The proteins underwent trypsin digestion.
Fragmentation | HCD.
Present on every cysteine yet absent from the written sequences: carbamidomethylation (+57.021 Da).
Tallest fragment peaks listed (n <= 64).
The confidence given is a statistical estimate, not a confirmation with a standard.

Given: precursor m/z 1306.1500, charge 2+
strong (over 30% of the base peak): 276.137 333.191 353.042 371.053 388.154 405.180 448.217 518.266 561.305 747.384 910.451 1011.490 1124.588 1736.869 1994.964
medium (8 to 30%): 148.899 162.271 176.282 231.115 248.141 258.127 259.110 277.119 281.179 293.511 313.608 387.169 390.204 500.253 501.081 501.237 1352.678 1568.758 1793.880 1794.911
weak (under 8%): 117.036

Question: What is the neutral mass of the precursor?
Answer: 2610.285 Da, from (m/z − 1.00728) × 2.

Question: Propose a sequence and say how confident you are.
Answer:
1. QFEIVSNGPADTLDLTYWIDGTR - 99%

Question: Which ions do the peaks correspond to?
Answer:
* 248.141 = a2
* 258.127 = b2-H2O
* 259.110 = b2-NH3
* 276.137 = b2
* 277.119 = internal FE
* 333.191 = y3
* 387.169 = b3-H2O
* 388.154 = b3-NH3
* 390.204 = internal FEI
* 405.180 = b3
* 448.217 = y4
* 500.253 = b4-H2O
* 501.237 = b4-NH3
* 518.266 = b4
* 561.305 = y5
* 747.384 = y6
* 910.451 = y7
* 1011.490 = y8
* 1124.588 = y9
* 1352.678 = y11
* 1568.758 = y13
* 1736.869 = y15
* 1793.880 = y16
* 1994.964 = y18

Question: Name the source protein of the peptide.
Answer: Thrombospondin-2 (THBS2, P35442), residues 112 to 134.

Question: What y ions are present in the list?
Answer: y3, y4, y5, y6, y7, y8, y9, y11, y13, y15, y16 and y18.